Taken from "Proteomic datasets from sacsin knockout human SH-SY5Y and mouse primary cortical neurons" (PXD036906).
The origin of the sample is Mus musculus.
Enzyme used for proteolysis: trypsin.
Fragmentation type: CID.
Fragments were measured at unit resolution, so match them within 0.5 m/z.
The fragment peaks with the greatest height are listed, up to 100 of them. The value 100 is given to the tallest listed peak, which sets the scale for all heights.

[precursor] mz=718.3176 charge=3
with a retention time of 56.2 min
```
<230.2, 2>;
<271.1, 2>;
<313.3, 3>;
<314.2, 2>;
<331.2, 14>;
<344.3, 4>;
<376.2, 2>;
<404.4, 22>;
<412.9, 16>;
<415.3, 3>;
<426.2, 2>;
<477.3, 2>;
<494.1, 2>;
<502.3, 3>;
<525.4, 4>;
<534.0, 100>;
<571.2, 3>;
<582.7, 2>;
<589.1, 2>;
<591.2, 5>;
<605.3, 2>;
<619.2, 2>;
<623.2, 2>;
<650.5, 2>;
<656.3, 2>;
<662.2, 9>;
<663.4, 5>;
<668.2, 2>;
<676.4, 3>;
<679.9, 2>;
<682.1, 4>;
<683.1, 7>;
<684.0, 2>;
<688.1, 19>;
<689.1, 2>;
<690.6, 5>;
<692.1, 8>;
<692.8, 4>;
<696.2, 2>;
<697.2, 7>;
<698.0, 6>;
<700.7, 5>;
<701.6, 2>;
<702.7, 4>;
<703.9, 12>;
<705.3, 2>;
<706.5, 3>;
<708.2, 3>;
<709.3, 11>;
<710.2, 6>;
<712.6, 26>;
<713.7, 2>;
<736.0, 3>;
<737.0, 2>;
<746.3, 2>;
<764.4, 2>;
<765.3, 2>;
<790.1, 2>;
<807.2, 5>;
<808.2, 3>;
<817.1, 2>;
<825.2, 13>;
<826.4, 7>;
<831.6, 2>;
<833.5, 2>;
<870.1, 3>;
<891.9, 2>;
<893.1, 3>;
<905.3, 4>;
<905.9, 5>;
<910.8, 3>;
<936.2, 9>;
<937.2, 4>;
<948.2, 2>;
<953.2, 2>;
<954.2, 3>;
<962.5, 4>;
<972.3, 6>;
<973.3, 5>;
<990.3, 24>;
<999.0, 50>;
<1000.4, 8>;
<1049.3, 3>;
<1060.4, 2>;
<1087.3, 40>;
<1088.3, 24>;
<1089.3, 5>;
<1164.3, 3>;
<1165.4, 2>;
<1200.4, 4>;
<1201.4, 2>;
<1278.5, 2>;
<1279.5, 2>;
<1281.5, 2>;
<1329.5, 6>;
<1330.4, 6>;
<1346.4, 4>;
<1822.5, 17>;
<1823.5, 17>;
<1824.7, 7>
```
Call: [TMT6plex]-NASC[Carbamidomethyl]YFDIEW[Dioxidation]C[Carbamidomethyl]DRR (confidence 90%)
Formula: C88[13C]4H134N25[15N]O30S2
Mass error: +0.2 ppm
Backbone bonds with an ion: 11 of 13
Protein's organism: Mus musculus
Neutral mass: 2151.931 Da
Order not fixed by the main ion series: W10-D12
Fragment ions:
331.2,y2
953.2,y6
534.0,y7++
591.2,y8++
905.3,y13++
415.3,b2
502.3,b3
662.2,b4
825.2,b5
972.3,b6
1087.3,b7
1200.4,b8
1329.5,b9
1822.5,b12
990.3,b13++
589.1,y4-NH3
936.2,y6-NH3
1049.3,y7-NH3
1164.3,y8-NH3
412.9,y5++ or b5++
712.6,prec-H2O+++
663.4,b4 isotope
937.2,y6-NH3 isotope
973.3,b6 isotope
1088.3,b7 isotope
1165.4,y8-NH3 isotope
1201.4,b8 isotope
1330.4,b9 isotope
1823.5,b12 isotope